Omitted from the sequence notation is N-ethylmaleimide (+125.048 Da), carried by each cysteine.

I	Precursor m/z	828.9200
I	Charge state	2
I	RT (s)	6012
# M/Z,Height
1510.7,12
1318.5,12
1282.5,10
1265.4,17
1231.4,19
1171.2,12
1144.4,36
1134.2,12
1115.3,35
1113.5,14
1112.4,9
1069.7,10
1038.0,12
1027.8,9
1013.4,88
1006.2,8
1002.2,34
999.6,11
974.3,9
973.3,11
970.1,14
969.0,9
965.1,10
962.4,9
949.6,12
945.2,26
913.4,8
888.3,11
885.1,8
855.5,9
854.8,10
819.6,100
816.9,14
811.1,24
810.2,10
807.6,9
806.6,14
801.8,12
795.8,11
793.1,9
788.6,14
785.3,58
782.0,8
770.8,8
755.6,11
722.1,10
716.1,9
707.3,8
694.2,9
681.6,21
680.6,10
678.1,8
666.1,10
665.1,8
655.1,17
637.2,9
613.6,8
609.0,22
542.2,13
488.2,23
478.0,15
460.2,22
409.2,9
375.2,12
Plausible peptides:
- QPLSSMCPSIILDK (prob. 99%)
Modified residues: only the fixed ones; Molecular formula: C72H121N17O23S2; Calculated mass: 1655.8263 Da; Precursor error: -0.5 ppm; Explained intensity: 38%; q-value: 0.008; From protein: Glutathione hydrolase 1 proenzyme (Ggt1, Q60928); Residues: 447-460; Observed mass: 1655.825 Da; Order taken from the database: Q1-L3, P8-I10, L12-K14
Annotated peaks: 819.6 parent-H2O 2+, 1013.4 y8, 785.3 y7, 1144.4 y9, 488.2 y4, 1231.4 y10, 1265.4 b11-NH3, 1510.7 b13 or y13-H2O, 375.2 y3, 1318.5 y11, 1282.5 b11, 707.3 y12-H2O 2+

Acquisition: The proteins had been digested by trypsin. Spectra were recorded on Orbitrap Fusion Lumos using CID fragmentation. Fragment tolerance: 0.5 m/z.